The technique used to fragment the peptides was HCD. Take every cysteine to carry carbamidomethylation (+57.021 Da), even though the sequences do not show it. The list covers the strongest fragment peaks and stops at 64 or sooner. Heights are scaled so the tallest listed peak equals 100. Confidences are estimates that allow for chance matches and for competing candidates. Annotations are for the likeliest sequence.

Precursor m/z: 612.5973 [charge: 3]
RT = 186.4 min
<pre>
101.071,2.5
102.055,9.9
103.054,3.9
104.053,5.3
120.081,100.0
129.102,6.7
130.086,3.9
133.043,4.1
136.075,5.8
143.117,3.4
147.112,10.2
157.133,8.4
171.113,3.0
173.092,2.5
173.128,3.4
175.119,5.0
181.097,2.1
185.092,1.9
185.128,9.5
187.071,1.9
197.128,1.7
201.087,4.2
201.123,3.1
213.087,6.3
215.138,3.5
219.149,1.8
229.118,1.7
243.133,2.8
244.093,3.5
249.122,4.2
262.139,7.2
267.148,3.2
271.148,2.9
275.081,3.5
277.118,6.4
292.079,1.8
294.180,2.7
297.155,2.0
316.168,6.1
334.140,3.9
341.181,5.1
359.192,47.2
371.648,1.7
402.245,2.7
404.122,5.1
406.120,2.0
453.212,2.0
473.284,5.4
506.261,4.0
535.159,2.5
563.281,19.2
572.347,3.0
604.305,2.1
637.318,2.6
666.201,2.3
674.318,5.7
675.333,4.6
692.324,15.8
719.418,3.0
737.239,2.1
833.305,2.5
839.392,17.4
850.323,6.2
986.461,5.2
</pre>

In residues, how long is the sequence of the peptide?
15 residues long.

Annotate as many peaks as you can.
147.112 = y1 +K; 262.139 = y2 +D; 359.192 = y3 +P; 506.261 = y4 +F; 563.281 = y5 +G; 692.324 = y6 +E; 839.392 = y7 +F; 986.461 = y8 +F; 185.128 = b2 +IA; 316.168 = b3 +M; 850.323 = b7; 129.102 = y1-H2O; 130.086 = y1-NH3; 341.181 = y3-H2O; 674.318 = y6-H2O; 833.305 = b7-NH3; 157.133 = a2; 185.092 = internal PD-CO; 187.071 = internal EG; 213.087 = internal PD; 244.093 = internal NE; 249.122 = internal EF-CO; 275.081 = internal CN; 277.118 = internal EF; 292.079 = internal MC; 334.140 = internal FEG; 404.122 = internal CNE; 406.120 = internal MCN; 535.159 = internal MCNE; 102.055 = E immonium; 104.053 = M immonium; 120.081 = F immonium; 133.043 = C(cam) immonium

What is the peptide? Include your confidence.
IAMMCNEFFEGFPDK (almost certain)

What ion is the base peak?
The peak at m/z 120.081 is F immonium: the immonium ion of phenylalanine.

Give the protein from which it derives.
Protein S100-A4 (S100A4, P26447), residues 82 to 96.

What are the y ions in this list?
y1, y2, y3, y4, y5, y6, y7 and y8.

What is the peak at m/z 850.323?
The peak at m/z 850.323 is b7: the first 7 residues (IAMMCNE), charge 1+.